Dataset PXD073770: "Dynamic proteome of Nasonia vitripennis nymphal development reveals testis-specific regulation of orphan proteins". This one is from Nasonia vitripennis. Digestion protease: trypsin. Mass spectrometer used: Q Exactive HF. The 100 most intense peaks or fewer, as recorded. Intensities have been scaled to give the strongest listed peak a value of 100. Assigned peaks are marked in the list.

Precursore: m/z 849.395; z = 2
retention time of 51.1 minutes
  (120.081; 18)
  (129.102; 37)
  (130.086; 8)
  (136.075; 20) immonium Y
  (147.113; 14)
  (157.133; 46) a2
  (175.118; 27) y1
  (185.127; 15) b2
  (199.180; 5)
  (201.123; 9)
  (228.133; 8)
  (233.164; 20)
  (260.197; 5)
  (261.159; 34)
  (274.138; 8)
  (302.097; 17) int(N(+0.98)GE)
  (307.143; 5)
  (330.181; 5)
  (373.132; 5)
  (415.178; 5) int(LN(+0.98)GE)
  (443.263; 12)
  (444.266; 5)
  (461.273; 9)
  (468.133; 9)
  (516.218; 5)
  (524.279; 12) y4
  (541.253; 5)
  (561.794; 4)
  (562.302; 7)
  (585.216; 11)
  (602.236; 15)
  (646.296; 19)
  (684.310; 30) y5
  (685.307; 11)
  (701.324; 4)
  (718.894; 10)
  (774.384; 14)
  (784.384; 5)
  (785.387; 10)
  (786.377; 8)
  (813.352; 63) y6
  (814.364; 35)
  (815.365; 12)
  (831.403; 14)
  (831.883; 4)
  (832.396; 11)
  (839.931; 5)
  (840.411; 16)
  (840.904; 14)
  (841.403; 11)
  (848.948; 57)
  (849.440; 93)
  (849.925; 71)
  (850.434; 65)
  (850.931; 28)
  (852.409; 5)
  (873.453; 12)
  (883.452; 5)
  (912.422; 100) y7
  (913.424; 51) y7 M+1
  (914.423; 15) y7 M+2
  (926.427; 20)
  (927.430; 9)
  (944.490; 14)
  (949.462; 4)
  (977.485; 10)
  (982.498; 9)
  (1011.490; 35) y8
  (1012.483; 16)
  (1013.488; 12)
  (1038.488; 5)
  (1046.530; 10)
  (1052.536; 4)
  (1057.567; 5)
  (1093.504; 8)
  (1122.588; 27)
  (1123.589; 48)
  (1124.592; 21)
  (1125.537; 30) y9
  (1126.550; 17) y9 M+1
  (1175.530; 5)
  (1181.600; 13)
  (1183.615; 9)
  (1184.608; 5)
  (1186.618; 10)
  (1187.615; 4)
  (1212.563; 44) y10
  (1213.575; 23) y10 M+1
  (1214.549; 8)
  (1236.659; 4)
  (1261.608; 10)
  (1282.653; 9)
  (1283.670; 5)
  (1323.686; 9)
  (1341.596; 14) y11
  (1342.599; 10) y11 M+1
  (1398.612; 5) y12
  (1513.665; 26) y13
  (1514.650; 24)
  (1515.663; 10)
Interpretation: ALN(+0.98)GESNVVEC(+57.02)SYVR (prob. 0.99)
Modifications: deamidation on N3 and carbamidomethylation on C11; Monoisotopic mass: 1696.7727 Da; Share of listed intensity explained: 35%; Cleavages seen: 11 of 14; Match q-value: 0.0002; From protein: Malate dehydrogenase (A0A7M7Q803); Protein positions: 268-282; Precursor neutral mass: 1696.775 Da; Residues the ladder does not order: A1-L2, S12-V14